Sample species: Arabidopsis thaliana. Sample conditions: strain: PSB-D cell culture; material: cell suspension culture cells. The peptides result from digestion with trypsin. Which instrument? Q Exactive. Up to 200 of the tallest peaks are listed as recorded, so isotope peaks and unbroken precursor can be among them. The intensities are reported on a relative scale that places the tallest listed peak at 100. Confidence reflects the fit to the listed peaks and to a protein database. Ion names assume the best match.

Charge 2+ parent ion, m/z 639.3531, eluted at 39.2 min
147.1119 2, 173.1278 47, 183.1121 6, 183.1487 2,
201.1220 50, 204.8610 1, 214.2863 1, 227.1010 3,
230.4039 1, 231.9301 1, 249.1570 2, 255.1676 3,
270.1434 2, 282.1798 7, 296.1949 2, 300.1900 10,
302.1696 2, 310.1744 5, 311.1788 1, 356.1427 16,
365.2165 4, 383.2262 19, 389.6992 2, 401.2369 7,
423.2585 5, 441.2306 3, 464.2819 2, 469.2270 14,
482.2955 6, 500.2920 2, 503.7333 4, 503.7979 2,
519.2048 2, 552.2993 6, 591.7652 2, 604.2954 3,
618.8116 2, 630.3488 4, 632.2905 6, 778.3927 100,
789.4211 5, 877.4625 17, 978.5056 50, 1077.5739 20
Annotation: 147.1119 [y1] | 310.1744 [y2] | 423.2585 [y3] | 552.2993 [y4] | 778.3927 [y6] | 389.6992 [y6^2+] | 877.4625 [y7] | 978.5056 [y8] | 1077.5739 [y9] | 201.1220 [b2] | 300.1900 [b3] | 401.2369 [b4] | 183.1121 [b2-H2O] | 282.1798 [b3-H2O] | 383.2262 [b4-H2O] | 482.2955 [b5-H2O] | 173.1278 [a2] | 630.3488 [parent-H2O^2+] | 227.1010 [int(PE)] | 356.1427 [int(PEE)] | 469.2270 [int(PEEI)] | 632.2905 [int(PEEIY)] | 311.1788 [y2 isotope]
Best match: SLVTVPEEIYK
Conf.: 99%
Mods: none
Formula: C59H96N12O19
Monoisotopic mass: 1276.6915 Da
Bonds covered: 8 of 10
Measured neutral mass: 1276.692 Da
Residues the ladder does not order: S1-L2, P6-E7